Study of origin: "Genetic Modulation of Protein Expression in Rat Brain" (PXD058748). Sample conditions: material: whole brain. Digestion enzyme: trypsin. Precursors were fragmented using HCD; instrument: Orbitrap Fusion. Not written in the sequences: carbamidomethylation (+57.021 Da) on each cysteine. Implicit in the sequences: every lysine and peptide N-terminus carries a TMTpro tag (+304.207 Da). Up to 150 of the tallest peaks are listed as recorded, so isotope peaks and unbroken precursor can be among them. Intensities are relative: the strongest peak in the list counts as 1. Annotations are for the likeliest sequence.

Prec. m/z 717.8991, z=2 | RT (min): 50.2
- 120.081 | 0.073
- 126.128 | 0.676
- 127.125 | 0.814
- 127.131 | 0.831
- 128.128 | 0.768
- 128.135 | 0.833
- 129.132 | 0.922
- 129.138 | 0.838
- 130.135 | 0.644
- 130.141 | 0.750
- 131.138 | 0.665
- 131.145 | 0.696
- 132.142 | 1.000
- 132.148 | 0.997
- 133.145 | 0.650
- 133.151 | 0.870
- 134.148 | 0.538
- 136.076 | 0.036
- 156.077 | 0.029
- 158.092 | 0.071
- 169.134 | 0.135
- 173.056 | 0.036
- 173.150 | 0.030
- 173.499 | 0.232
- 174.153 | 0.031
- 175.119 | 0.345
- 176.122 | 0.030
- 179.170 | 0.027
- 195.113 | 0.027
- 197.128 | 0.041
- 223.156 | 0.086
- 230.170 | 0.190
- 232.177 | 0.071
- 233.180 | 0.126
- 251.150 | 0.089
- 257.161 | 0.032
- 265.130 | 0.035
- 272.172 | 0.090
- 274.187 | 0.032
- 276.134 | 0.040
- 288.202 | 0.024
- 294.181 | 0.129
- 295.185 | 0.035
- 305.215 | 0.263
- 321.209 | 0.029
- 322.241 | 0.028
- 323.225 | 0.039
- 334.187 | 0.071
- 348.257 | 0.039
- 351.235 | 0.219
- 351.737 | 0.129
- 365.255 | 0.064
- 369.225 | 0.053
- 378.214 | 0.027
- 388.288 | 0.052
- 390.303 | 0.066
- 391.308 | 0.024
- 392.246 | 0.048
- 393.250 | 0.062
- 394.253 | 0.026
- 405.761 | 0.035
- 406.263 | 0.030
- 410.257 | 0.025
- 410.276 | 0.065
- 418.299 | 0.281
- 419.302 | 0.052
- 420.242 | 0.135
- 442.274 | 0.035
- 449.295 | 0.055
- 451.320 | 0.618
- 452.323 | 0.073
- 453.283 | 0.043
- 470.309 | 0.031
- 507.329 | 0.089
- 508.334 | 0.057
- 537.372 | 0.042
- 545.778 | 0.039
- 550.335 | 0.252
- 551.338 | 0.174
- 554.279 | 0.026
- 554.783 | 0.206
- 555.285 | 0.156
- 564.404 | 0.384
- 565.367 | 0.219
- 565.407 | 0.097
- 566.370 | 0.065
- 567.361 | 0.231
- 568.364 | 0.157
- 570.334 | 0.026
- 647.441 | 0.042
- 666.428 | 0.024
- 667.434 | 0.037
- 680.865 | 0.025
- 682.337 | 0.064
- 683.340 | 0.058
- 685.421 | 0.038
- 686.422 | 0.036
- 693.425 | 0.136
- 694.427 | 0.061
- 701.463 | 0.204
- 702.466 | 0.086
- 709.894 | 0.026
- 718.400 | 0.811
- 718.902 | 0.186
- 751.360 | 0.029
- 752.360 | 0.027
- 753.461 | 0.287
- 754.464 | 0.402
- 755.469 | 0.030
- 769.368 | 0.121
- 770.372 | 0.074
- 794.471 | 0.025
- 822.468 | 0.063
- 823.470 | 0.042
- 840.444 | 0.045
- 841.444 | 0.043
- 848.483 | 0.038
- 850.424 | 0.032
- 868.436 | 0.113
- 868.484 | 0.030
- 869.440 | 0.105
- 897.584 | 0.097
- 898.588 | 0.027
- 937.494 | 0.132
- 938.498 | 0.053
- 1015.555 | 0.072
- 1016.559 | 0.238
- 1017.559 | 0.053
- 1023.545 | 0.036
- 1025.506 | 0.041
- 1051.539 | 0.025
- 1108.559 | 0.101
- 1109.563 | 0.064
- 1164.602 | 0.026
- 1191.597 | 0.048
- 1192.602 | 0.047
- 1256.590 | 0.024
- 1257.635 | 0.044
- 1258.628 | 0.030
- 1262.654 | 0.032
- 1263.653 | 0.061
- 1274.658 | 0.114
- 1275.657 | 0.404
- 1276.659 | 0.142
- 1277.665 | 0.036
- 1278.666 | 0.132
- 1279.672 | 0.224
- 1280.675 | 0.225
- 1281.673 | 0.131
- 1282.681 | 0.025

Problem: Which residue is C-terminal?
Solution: Arginine, written R.

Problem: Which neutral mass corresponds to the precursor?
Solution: Take the m/z, subtract 1.00728, multiply what remains by 2, and you get 1433.784 Da.

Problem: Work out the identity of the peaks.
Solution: 175.119 y1 +R, 274.187 y2 +V, 470.309 y4 +PV, 567.361 y5 +P, 666.428 y6 +V, 753.461 y7 +S, 868.484 y8 +D, 1015.555 y9 +F, 420.242 b1 +D, 682.337 b3 +FD, 769.368 b4 +S, 868.436 b5 +V, 158.092 y1-NH3, 257.161 y2-NH3, 453.283 y4-NH3, 550.335 y5-NH3, 751.360 b4-H2O, 850.424 b5-H2O, 392.246 a1, 840.444 a5, 294.181 int VPP, 393.250 int VPPV, 120.081 immonium F, 305.215 whole tag, 126.128 reporter, 127.125 reporter, 127.131 reporter, 128.128 reporter, 128.135 reporter, 129.132 reporter, 129.138 reporter, 130.135 reporter, 130.141 reporter, 131.138 reporter, 131.145 reporter, 132.142 reporter, 132.148 reporter, 133.145 reporter, 133.151 reporter, 134.148 reporter, 176.122 y1 iso1, 295.185 int VPP iso1, 394.253 int VPPV iso1, 551.338 y5-NH3 iso1, 568.364 y5 iso1, 683.340 b3 iso1, 752.360 b4-H2O iso1, 770.372 b4 iso1, 841.444 a5 iso1, 869.440 b5 iso1

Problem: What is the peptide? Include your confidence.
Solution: {"DFDSVPPVVR": "high"}
Apparently also in the isolation window: LFQEDNGM(+15.99)PVHLK (3+, m/z 718.06): 451.320 y1, 564.404 y2, 565.367 b2, 693.425 b3, 701.463 y3, 822.468 b4, 897.584 y5, 937.494 b5, 1051.539 b6, 1108.559 b7